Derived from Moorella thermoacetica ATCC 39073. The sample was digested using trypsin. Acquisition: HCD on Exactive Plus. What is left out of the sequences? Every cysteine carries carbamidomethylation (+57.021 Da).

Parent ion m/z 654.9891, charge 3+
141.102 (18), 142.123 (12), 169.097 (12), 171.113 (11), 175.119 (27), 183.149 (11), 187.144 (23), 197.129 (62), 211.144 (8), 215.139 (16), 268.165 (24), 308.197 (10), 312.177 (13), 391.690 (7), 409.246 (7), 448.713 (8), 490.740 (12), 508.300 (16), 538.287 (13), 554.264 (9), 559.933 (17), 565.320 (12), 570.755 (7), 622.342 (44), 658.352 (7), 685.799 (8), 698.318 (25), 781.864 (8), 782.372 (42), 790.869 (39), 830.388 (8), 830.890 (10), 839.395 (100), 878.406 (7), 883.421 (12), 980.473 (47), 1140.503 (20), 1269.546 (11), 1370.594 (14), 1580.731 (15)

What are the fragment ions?
141.102	int(AP-CO)
169.097	int(AP)
175.119	y1
183.149	int(PL-CO)
187.144	a2
197.129	b2-H2O
211.144	int(PL)
215.139	b2
268.165	b3-H2O
308.197	int(PPL)
312.177	y2
391.690	y7(2+)
409.246	int(PPLT)
490.740	y9(2+)
508.300	y4
538.287	int(PPLTE)
559.933	y15(3+)
565.320	y5
570.755	y10(2+)
622.342	y6
685.799	y12(2+)
698.318	int(PPLTEC)
781.864	y14-H2O(2+)
782.372	y7
790.869	y14(2+)
830.388	y15-H2O(2+)
830.890	y15-H2O(2+) iso1
839.395	y15(2+)
883.421	y8
980.473	y9
1140.503	y10
1269.546	y11
1370.594	y12
1580.731	y14

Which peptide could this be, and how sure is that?
ITAPPLTECPTCGGPVHR (confident)